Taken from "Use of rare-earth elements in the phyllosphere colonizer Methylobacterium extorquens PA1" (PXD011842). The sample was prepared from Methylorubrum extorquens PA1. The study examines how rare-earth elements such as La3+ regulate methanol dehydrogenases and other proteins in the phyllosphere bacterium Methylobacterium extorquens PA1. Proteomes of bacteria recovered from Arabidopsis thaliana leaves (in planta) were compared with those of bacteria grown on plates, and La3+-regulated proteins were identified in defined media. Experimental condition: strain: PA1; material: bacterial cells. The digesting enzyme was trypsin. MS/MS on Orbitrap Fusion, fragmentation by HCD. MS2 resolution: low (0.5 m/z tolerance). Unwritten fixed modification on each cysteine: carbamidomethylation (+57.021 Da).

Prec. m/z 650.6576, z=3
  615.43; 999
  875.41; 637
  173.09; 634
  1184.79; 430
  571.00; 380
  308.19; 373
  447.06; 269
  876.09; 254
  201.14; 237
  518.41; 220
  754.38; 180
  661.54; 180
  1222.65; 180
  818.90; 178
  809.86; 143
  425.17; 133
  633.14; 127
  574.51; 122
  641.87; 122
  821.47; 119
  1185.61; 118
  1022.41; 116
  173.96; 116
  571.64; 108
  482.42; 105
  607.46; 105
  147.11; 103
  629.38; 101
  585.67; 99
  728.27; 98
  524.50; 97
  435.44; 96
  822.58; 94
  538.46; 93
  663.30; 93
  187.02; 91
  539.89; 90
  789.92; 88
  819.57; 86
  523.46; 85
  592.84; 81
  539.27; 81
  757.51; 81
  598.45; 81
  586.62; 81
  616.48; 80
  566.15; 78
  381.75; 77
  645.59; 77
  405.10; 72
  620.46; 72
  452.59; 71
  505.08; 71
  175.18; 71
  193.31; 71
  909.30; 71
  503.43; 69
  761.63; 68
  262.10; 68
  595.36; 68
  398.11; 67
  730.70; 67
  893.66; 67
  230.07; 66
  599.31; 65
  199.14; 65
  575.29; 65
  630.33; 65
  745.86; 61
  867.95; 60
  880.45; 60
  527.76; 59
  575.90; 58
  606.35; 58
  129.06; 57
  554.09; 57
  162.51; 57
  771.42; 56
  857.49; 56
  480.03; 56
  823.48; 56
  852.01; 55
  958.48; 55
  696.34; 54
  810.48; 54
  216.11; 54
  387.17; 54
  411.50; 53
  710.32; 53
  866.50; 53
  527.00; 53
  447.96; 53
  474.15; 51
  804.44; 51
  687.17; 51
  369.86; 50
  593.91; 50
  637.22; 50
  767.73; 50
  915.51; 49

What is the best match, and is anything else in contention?
SLIEADHPETELPAGQSR
P(correct): 99%
Next best: -

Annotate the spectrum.
262.10 (y2), 518.41 (y5), 615.43 (y6), 308.19 (y6^2), 728.27 (y7), 857.49 (y8), 958.48 (y9), 1184.79 (y11), 592.84 (y11^2), 661.54 (y12^2), 754.38 (y14^2), 818.90 (y15^2), 875.41 (y16^2), 201.14 (b2), 629.38 (b6), 1222.65 (b11), 598.45 (y6-17), 538.46 (b10-18^2), 173.09 (a2), 616.48 (y6 13C), 1185.61 (y11 13C)

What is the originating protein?
Helix-turn-helix transcriptional regulator (KEC54_08155, A0AAX3WJA6), residues 2 to 19 (other genes whose proteins hold it: 1).

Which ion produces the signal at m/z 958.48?
That's y9 at m/z 958.48, in other words the last 9 residues (TELPAGQSR), charge 1+.

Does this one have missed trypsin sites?
Zero.

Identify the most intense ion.
The peak at m/z 615.43 comes from y6, that is, the last 6 residues (PAGQSR), charge 1+.